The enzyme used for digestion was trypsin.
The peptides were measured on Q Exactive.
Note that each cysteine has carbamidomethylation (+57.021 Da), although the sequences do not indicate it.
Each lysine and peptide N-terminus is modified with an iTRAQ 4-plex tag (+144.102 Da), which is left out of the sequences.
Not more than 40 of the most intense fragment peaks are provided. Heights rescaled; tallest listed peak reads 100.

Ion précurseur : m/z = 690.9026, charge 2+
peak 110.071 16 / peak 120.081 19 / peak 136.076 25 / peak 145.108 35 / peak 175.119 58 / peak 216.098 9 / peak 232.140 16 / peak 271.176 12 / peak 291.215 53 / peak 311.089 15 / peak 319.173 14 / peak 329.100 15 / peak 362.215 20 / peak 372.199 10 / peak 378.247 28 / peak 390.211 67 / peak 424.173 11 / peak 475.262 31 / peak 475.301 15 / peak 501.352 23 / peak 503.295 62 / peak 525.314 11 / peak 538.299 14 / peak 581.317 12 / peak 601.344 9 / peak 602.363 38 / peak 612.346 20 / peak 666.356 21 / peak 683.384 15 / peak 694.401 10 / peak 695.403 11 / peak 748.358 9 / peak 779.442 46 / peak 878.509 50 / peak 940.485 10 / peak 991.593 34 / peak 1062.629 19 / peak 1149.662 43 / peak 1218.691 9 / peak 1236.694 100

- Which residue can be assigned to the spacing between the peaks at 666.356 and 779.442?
  The distance between the peaks is 113.086, which fits the residue mass of leucine or isoleucine (L/I), 113.084.

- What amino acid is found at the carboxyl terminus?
  That is arginine (R).

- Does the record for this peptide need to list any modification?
  Nope.

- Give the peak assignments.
  175.119 [y1 +R]; 538.299 [y4 +SYI]; 666.356 [y5 +Q]; 779.442 [y6 +I]; 878.509 [y7 +V]; 991.593 [y8 +L]; 1062.629 [y9 +A]; 1149.662 [y10 +S]; 232.140 [b1 +S]; 319.173 [b2 +S]; 390.211 [b3 +A]; 503.295 [b4 +L]; 602.363 [b5 +V]; 271.176 [y2-NH3]; 372.199 [b3-H2O]; 362.215 [a3]; 475.301 [a4]; 216.098 [internal QS]; 136.076 [immonium Y]; 145.108 [cleaved tag]

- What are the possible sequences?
  SSALVIQSYIR [99%]